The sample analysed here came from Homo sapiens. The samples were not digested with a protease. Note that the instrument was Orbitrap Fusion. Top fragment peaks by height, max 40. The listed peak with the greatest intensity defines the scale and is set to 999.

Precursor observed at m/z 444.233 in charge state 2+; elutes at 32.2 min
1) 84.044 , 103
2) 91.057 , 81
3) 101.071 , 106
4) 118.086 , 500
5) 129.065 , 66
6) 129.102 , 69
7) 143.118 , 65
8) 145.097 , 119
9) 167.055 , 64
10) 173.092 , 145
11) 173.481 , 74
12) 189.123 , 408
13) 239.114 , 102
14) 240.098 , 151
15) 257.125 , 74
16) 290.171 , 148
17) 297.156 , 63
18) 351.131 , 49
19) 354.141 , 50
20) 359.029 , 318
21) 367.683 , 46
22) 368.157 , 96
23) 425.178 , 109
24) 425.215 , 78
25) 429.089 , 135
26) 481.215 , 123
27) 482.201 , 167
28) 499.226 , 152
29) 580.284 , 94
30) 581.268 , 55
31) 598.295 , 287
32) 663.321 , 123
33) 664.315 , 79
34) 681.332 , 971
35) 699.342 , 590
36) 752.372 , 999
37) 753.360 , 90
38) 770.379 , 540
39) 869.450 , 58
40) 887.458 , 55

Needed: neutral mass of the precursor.
Result 886.451 Da; calc: (m/z − 1.00728) × 2.

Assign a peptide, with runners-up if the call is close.
QQQGGVTAV [99%]

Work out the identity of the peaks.
Q-NH3 immonium = 84.044, a1 = 101.071, y1 = 118.086, int. TA-CO = 145.097, int. TA = 173.092, y2 = 189.123, b2-H2O = 239.114, b2-NH3 = 240.098, b2 = 257.125, y3 = 290.171, b3-NH3 = 368.157, b4-NH3 = 425.178, b5-H2O = 481.215, b5-NH3 = 482.201, b5 = 499.226, b6-H2O = 580.284, b6-NH3 = 581.268, b6 = 598.295, b7-H2O = 681.332, b7 = 699.342, b8-H2O = 752.372, b8-NH3 = 753.360, b8 = 770.379, precursor = 887.458

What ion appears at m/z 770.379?
At m/z 770.379 the ion is b8, which denotes the first 8 residues (QQQGGVTA), charge 1+.

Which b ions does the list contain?
b2, b5, b6, b7 and b8.

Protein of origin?
Nuclear transcription factor Y subunit alpha (NFYA, P23511), residues 25 to 33.

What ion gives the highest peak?
The peak at m/z 752.372 is assigned to b8-H2O, which represents the first 8 residues (QQQGGVTA), charge 1+ after loss of water.